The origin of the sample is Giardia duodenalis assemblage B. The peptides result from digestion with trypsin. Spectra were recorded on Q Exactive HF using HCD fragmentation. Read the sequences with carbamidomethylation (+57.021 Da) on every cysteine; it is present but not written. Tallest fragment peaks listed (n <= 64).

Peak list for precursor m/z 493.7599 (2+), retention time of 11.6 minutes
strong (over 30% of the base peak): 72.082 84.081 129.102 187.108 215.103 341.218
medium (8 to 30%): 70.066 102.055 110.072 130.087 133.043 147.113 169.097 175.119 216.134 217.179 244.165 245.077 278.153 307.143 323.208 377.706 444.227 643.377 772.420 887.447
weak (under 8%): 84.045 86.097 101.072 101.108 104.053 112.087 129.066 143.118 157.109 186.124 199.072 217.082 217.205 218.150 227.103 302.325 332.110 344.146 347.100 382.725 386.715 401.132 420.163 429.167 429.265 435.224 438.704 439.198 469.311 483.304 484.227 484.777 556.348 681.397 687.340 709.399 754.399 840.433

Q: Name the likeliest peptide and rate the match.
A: VDESSKPPK
Est. probability: 99%

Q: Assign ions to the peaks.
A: 70.066 -> immonium P, 72.082 -> immonium V, 84.045 -> immonium E-H2O, 84.081 -> immonium K-NH3, 101.108 -> immonium K, 102.055 -> immonium E, 129.102 -> y1-H2O+, 130.087 -> y1-NH3+, 147.113 -> y1+, 187.108 -> a2+, 199.072 -> int(ES-H2O), 215.103 -> b2+, 216.134 -> int(SK), 217.082 -> int(ES), 244.165 -> y2+, 245.077 -> int(DE), 323.208 -> y3-H2O+, 332.110 -> int(DES), 341.218 -> y3+, 344.146 -> b3+, 377.706 -> y7-H2O++, 386.715 -> y7++, 435.224 -> y8-H2O++, 444.227 -> y8++, 469.311 -> y4+, 556.348 -> y5+, 643.377 -> y6+, 772.420 -> y7+, 887.447 -> y8+

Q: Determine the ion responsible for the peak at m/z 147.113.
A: m/z 147.113 is labelled y1+, which refers to the last residue (K), charge 1+.